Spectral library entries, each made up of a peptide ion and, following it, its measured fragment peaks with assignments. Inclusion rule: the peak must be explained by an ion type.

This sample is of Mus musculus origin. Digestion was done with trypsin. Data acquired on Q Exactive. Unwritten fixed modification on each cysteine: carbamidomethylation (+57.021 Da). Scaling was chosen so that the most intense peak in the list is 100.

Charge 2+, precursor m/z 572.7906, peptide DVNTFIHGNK
(110.071 21.55) <Imm-H>
(120.081 8.73) <Imm-F>
(129.102 16.64) <y1-H2O+>
(130.086 9.28) <y1-NH3+>
(147.113 13.56) <y1+>
(172.071 15.49) <int. GN>
(187.107 100.00) <a2+>
(195.087 7.11) <int. HG>
(198.087 6.31) <int. NT-H2O>
(215.102 12.07) <b2+>
(216.097 6.87) <int. NT>
(251.150 4.87) <int. IH>
(261.155 5.80) <y2+>
(318.177 13.28) <y3+>
(329.145 4.37) <b3+>
(437.224 6.20) <y4-H2O+>
(455.235 23.77) <y4+>
(568.321 7.27) <y5+>
(715.387 7.25) <y6+>
(816.434 5.96) <y7+>
(930.476 9.27) <y8+>
ID confidence: 99%

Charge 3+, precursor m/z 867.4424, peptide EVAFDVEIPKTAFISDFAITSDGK
(102.055 9.67) <a1+>
(120.081 100.00) <Imm-F>
(129.102 35.74) <y1-H2O+>
(147.113 7.22) <y1+>
(187.107 14.71) <y2-NH3+>
(191.118 14.10) <int. AF-CO>
(201.123 76.07) <a2+>
(204.134 24.27) <y2+>
(211.107 10.65) <b2-H2O+>
(215.102 17.29) <int. DV>
(215.139 8.53) <int. IT>
(219.113 16.64) <int. AF>
(226.155 29.32) <int. PK>
(229.118 41.36) <b2+>
(263.102 16.93) <int. FD>
(282.144 14.94) <b3-H2O+>
(300.155 17.50) <b3+>
(319.160 11.30) <y3+>
(320.160 7.70) <int. TAF>
(334.139 31.93) <int. AFD>
(344.145 15.81) <int. DVE>
(362.170 7.68) <int. FDV>
(406.193 14.42) <y4+>
(421.171 8.77) <int. SDFA>
(491.213 7.67) <int. FDVE>
(507.241 31.98) <y5+>
(544.240 11.26) <b5-H2O+>
(545.307 13.95) <int. PKTAF>
(562.250 11.87) <b5+>
(620.322 10.69) <y6+>
(658.391 18.05) <int. PKTAFI>
(838.425 10.22) <y8+>
(849.440 9.78) <y16++>
(1040.485 22.30) <y10+>
(1153.572 8.09) <y11+>
(1697.860 8.87) <y16+>
ID confidence: 99%

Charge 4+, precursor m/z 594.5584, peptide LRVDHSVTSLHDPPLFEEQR
(110.072 100.00) <Imm-H>
(120.081 30.66) <Imm-F>
(175.119 11.32) <y1+>
(253.093 24.51) <int. DH>
(253.166 6.05) <b2-NH3+>
(303.177 17.98) <y2+>
(311.177 14.86) <b5++>
(345.687 11.54) <b6-H2O++>
(354.692 14.55) <b6++>
(432.220 9.35) <y3+>
(445.745 6.38) <b8-H2O++>
(454.236 14.49) <b12+++>
(454.750 6.58) <b8++>
(459.737 7.42) <y7++>
(484.288 22.12) <b4+>
(489.261 14.64) <b9-H2O++>
(508.264 17.48) <y8++>
(561.262 9.18) <y4+>
(621.346 6.51) <b5+>
(680.851 10.98) <b12++>
(708.329 26.88) <y5+>
(821.415 12.73) <y6+>
(918.467 24.76) <y7+>
(1015.519 22.01) <y8+>
(1108.610 7.12) <b10+>
ID confidence: 99%